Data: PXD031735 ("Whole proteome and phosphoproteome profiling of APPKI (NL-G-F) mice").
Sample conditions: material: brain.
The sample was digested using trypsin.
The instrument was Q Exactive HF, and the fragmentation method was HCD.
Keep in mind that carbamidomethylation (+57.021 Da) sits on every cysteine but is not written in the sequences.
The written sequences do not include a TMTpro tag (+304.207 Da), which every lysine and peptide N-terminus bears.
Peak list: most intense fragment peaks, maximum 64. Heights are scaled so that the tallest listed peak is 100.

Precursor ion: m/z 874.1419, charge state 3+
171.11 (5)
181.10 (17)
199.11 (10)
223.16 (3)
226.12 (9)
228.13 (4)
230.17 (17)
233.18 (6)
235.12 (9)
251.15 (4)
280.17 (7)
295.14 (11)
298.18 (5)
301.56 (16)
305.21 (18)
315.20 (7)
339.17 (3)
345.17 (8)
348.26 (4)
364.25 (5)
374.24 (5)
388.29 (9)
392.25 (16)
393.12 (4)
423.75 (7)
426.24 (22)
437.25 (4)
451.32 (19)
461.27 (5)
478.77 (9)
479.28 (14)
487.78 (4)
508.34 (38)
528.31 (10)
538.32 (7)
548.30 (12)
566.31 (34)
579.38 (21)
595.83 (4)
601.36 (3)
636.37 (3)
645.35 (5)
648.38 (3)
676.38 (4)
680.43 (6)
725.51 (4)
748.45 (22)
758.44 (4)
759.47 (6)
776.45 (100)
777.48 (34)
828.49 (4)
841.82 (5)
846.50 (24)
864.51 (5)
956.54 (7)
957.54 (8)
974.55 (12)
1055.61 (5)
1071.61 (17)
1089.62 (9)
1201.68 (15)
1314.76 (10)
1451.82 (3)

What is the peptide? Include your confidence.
{"SSSPLPTVQLHPQS(+79.97)PTAGK": "confident, 99%"}

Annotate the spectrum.
y1 +K = 451.32, y2 +G = 508.34, y3 +A = 579.38, y4 +T = 680.43, y5 +P = 777.48, b1 +S = 392.25, b2 +S = 479.28, b3 +S = 566.31, b5 +PL = 776.45, b7 +PT = 974.55, b9 +VQ = 1201.68, b10 +L = 1314.76, b11 +H = 1451.82, y5-H2O = 759.47, y6-H3PO4 = 846.50, y6-H3PO4^2 = 423.75, y8-H3PO4 = 1071.61, b2-H2O = 461.27, b3-H2O = 548.30, b4-H2O = 645.35, b5-H2O = 758.44, b7-H2O = 956.54, b8-H2O = 1055.61, a1 = 364.25, a3 = 538.32, a5 = 748.45, internal PT-CO = 171.11, internal PT-H2O = 181.10, internal PT = 199.11, internal LH-CO = 223.16, internal PQ = 226.12, internal VQ = 228.13, internal HP = 235.12, internal LH = 251.15, internal SPL-H2O = 280.17, internal SPL = 298.18, internal PQS(+79.97) = 393.12, internal PTVQ = 426.24, internal PLPTVQ = 636.37, internal PTVQLH = 676.38, whole tag = 305.21, b7-H2O isotope = 957.54

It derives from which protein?
Protocadherin 7 (Pcdh7, A0A0A6YY83), residues 998 to 1016.